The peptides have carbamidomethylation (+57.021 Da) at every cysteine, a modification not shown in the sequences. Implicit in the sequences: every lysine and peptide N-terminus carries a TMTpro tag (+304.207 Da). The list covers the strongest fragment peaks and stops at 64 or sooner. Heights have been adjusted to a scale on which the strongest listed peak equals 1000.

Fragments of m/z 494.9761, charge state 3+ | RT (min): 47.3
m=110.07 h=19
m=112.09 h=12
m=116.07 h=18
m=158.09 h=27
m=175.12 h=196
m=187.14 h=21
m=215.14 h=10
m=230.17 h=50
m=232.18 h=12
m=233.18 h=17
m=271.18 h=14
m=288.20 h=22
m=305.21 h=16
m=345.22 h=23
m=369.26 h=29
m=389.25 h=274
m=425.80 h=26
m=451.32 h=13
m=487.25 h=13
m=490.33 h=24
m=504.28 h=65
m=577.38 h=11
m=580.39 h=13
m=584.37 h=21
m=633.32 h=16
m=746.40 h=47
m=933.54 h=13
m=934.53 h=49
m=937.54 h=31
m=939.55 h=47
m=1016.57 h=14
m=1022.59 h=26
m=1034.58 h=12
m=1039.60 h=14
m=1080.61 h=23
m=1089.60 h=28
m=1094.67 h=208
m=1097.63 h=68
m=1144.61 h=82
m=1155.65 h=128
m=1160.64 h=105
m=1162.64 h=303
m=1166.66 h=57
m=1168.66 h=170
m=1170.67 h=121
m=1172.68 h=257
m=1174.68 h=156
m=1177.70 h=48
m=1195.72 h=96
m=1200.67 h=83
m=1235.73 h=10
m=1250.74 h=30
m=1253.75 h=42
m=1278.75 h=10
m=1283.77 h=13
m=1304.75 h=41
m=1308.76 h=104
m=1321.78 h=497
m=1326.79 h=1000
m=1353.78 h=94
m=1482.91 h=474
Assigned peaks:
112.09 → immonium R-NH3
158.09 → y1-NH3
175.12 → y1
271.18 → y2-NH3
288.20 → y2
305.21 → intact tag
369.26 → b1^2
389.25 → y3
425.80 → b2^2
487.25 → y4-NH3
490.33 → b3^2
504.28 → y4
633.32 → y5
746.40 → y6
1094.67 → b4
1177.70 → b5-H2O
1195.72 → b5
1482.91 → p
Top hit: KLEDTIR
Confidence: 99%
PTMs: only the fixed ones; Chemical formula: C53[13C]14H117N13[15N]4O19; Calculated mass: 1481.9063 Da; Error: +0.1 ppm; Matched intensity: 29%; Backbone bonds with an ion: 6 of 6; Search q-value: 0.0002; Measured neutral mass: 1481.906 Da; Order taken from the database: none

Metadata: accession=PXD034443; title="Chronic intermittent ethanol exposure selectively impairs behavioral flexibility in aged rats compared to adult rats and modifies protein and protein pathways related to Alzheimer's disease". The sample was prepared from Rattus norvegicus. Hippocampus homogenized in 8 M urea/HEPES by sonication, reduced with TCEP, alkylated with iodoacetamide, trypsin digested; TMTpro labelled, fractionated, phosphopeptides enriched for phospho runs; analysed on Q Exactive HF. Sample conditions: material: hippocampus; time: young adult (8 weeks old at start); tmt mix: ethanol gavage and water gavage rats; fraction: 5. Protein digestion was performed with trypsin. Source instrument: Q Exactive HF.